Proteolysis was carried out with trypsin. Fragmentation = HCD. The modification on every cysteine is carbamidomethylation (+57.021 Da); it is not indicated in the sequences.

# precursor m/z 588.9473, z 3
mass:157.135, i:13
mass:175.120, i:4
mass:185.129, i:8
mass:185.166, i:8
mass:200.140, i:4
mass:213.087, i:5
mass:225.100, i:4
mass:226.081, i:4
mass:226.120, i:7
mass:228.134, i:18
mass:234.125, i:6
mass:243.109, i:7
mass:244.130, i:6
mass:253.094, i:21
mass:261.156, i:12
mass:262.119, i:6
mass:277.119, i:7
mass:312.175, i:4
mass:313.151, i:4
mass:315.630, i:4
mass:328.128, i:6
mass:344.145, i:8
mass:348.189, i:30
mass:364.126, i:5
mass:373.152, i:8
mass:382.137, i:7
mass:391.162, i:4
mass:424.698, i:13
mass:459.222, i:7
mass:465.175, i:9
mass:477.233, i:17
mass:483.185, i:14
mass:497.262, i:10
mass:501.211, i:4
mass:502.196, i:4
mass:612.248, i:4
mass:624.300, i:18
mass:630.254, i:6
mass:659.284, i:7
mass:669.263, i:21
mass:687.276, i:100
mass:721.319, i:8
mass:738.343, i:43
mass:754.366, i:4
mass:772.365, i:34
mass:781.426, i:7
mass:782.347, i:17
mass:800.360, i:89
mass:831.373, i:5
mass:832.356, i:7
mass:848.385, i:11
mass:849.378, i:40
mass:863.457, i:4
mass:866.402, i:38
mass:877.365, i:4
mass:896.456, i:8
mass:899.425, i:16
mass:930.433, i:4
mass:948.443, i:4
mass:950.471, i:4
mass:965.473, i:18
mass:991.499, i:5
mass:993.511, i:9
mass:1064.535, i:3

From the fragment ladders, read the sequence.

The precursor m/z of 588.9473 at charge 3+ translates to a neutral mass of 1763.820 Da.

y ions, from the C-terminus, starting at water plus a proton (19.018):
y2 261.156: +242.138 = maybe E + L/I, or K + N; order not shown
y3 348.189: +87.033 = S
y4 477.233: +129.044 = E
y5 624.300: +147.067 = F
y6 738.343: +114.043 = N
y7 866.402: +128.059 = Q
y8 965.473: +99.071 = V
Beyond the last y ion, up to the whole peptide (MH+): 799.35 = a gap that this step does not resolve

b ladder, read from the N-terminal end, beginning with a proton (1.007):
b2 253.094: +252.087 = maybe D + H; order not shown
b3 382.137: +129.043 = E
b4 483.185: +101.048 = T
b5 630.254: +147.069 = F
b6 687.276: +57.022 = G
b7 800.360: +113.084 = L/I
b8 899.425: +99.065 = V

So far the sequence reads [gap 252.087]ETFGLVQNFES[gap 242.138], with masses in place of the unread parts. I and L are not distinguished.

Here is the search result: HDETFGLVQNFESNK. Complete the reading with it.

252.087 Da is HD, whose residues add up to 252.086.
242.138 Da is NK, whose residues add up to 242.138.
The whole peptide comes to 1763.811 Da, against 1763.820 measured.

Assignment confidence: very high
Fragment assignments: b6 = 687.276 | b7 = 800.360 | y6 = 738.343 | y7-NH3 = 849.378 | y7 = 866.402 | a7 = 772.365 | y3 = 348.189 | b2 = 253.094 | b6-H2O = 669.263 | y5 = 624.300 | VQ internal = 228.134 | y8 = 965.473 | y4 = 477.233 | b7-H2O = 782.347 | b8 = 899.425 | b4 = 483.185 | y7-H2O 2+ = 424.698 | y2 = 261.156 | y7-H2O = 848.385 | b4-H2O = 465.175 | y6-NH3 = 721.319 | NFE-H2O internal = 373.152 | b6 2+ = 344.145 | y4-H2O = 459.222 | b3 = 382.137 | FE internal = 277.119 | a6 = 659.284 | QN internal = 243.109 | NF-CO internal = 234.125 | NF internal = 262.119 | b5 = 630.254 | y2-NH3 = 244.130 | b3-H2O = 364.126 | b5 2+ = 315.630 | NFE internal = 391.162 | b5-H2O = 612.248 | y8-NH3 = 948.443 | a2 = 225.100 | VQ-CO internal = 200.140